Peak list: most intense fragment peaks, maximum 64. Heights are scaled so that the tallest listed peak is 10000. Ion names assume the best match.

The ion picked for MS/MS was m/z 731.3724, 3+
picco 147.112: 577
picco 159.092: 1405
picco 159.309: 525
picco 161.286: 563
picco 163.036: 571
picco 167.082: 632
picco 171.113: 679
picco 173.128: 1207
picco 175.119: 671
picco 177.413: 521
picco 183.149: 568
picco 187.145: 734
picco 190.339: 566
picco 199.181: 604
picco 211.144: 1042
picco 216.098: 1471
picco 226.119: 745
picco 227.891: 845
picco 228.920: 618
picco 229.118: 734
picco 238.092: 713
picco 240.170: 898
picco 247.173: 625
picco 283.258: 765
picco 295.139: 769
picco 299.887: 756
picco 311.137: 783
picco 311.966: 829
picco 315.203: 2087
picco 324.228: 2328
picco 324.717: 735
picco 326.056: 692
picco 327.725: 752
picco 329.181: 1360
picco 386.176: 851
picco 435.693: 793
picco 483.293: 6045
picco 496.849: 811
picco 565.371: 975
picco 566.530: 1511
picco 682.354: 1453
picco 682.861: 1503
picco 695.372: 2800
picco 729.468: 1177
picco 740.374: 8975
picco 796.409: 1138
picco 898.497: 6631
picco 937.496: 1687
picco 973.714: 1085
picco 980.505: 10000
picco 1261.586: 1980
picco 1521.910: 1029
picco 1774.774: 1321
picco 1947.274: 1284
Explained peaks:
  147.112 y1 +K
  315.203 y3 +PA
  483.293 y5 +PA
  695.372 y7 +PD
  980.505 y10 +PST
  229.118 b2 +LD
  740.374 b6
Leading candidate: LDHINFPVFEPSTPDPAPAK
Confidence: 0.90
Modifications: none
Formula: C102H150N24O30
Calculated monoisotopic mass: 2191.0950 Da
Explained intensity: 38%
Cleavages seen: 7 of 19
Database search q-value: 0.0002
From protein: Nonsense-mediated mRNA decay factor SMG8 (Smg8, Q8VE18)
Position in protein: 645-664
Protein's organism: Mus musculus

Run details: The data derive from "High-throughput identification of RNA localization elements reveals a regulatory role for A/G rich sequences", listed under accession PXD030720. The sample comes from Mus musculus. The study identifies RNA sequence elements in mouse 3′ UTRs that direct transcripts to neurites, using a massively parallel reporter assay in neuronal cell lines. Proteins binding the identified localization elements were found by pull-down with desthiobiotinylated RNA probes from lysates of differentiated CAD or N2a cells, followed by LC-MS/MS. Conditions of this sample: material: RNA pull-down eluate from differentiated neuronal cell lysate; extract: desthiobiotinylated RNA affinity purification. Proteins were cut into peptides with trypsin. Instrument of acquisition: Q Exactive HF. Charge deconvolution was applied to those fragments whose charge was readable.